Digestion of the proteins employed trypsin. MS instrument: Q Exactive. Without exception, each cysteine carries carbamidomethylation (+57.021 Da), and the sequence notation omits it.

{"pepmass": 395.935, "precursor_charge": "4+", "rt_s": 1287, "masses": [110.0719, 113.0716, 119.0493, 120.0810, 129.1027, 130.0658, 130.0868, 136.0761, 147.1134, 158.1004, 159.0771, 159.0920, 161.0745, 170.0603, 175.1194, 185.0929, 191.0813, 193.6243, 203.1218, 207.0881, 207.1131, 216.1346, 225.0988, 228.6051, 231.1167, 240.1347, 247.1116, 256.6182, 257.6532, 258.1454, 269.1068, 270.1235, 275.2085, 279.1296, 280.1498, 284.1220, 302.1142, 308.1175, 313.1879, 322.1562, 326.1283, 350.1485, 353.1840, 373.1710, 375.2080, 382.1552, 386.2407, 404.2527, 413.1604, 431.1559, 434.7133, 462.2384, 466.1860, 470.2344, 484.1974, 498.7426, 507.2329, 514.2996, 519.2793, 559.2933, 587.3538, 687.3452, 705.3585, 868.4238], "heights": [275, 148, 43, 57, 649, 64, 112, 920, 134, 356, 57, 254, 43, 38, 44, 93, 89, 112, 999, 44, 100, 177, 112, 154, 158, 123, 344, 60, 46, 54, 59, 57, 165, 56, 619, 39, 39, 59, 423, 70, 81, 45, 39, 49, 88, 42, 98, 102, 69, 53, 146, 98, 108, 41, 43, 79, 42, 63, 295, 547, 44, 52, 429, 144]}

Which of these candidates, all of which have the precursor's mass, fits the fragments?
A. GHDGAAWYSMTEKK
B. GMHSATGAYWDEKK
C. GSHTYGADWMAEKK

GMHSATGAYWDEKK, option B. Matched b and y ions per candidate: 3 for A, 13 for B and 3 for C.

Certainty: 0.99
Peak identities: 110.0719 immonium H | 129.1027 y1-H2O | 130.0868 y1-NH3 | 136.0761 immonium Y | 147.1134 y1 | 159.0920 immonium W | 161.0745 a2 | 193.6243 y3-H2O++ | 275.2085 y2 | 284.1220 b6-H2O++ | 308.1175 b3-H2O | 326.1283 b3 | 353.1840 y5++ | 373.1710 int. DEK | 386.2407 y3-H2O | 404.2527 y3 | 413.1604 b4 | 431.1559 int. WDE | 434.7133 y6++ | 466.1860 b5-H2O | 470.2344 y7++ | 484.1974 b5 | 498.7426 y8++ | 519.2793 y4 | 687.3452 y5-H2O | 705.3585 y5 | 868.4238 y6